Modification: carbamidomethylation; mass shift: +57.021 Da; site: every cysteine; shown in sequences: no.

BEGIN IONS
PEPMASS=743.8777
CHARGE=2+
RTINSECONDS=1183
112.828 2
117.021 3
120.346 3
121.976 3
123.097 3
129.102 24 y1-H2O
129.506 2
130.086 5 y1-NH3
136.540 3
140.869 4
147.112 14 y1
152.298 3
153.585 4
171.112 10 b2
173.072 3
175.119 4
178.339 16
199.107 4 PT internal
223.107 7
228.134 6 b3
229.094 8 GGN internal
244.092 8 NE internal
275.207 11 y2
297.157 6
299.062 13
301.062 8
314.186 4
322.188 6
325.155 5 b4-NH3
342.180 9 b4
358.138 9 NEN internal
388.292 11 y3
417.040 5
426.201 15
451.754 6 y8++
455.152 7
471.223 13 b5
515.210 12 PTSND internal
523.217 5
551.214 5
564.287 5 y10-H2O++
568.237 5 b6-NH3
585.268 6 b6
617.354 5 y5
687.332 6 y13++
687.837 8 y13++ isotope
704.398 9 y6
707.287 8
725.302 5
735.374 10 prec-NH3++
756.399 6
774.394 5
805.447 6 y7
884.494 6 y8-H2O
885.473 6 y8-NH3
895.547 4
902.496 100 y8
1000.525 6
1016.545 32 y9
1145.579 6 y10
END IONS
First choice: LGGNENPTSNDLKK [99%]
Precursor mass error: -1.0 ppm
Backbone bonds with an ion: 12 of 13
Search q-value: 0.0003
Precursor neutral mass: 1485.741 Da

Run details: The biological material was derived from Arabidopsis thaliana. Proteins were digested with trypsin. For these measurements the instrument was Orbitrap Fusion Lumos and fragmentation was done by HCD.